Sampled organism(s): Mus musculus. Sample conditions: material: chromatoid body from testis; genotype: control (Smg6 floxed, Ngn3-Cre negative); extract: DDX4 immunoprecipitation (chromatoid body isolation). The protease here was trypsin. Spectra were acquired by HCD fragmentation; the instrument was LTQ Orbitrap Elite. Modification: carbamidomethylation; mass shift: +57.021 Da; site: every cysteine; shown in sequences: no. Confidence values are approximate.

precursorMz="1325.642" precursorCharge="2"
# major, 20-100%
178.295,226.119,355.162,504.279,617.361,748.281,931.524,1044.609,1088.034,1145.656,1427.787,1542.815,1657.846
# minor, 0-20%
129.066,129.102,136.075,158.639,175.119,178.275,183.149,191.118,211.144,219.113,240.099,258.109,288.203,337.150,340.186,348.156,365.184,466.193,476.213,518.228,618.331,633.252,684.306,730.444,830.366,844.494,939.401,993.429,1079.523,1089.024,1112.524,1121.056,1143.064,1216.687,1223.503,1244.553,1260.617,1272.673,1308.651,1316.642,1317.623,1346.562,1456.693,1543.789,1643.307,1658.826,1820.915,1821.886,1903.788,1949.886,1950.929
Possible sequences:
- AFEQPQEYDDPNATISNILSELR, 0.90
Mods: none | Formula: C115H176N30O42 | Calculated monoisotopic mass: 2649.2558 Da | Explained intensity: 75% | From protein: Intraflagellar transport protein 57 homolog (Ift57, Q8BXG3) | Precursor neutral mass: 2649.269 Da | Order taken from the database: A1-F2, P5-E7, P11-N12, S20-E21
What each peak is:
m/z 1427.787: y13
m/z 1088.034: y19++
m/z 931.524: y8
m/z 748.281: internal PQEYDD
m/z 355.162: internal EQP
m/z 1542.815: y14
m/z 1145.656: y10
m/z 617.361: y5
m/z 504.279: y4
m/z 226.119: internal QP
m/z 1657.846: y15
m/z 1044.609: y9
m/z 219.113: b2
m/z 1820.915: y16
m/z 191.118: a2
m/z 633.252: internal PQEYD
m/z 288.203: y2
m/z 1216.687: y11
m/z 175.119: y1
m/z 258.109: internal EQ
m/z 348.156: b3
m/z 240.099: internal EQ-H2O
m/z 1079.523: y19-NH3++
m/z 1143.064: y20-H2O++
m/z 844.494: y7
m/z 830.366: b7
m/z 136.075: Imm-Y
m/z 476.213: b4
m/z 518.228: internal PQEY
m/z 730.444: y6
m/z 993.429: b8
m/z 1316.642: precursor-H2O++
m/z 337.150: internal EQP-H2O
m/z 1903.788: b17-NH3
m/z 684.306: b6-NH3
m/z 1223.503: b10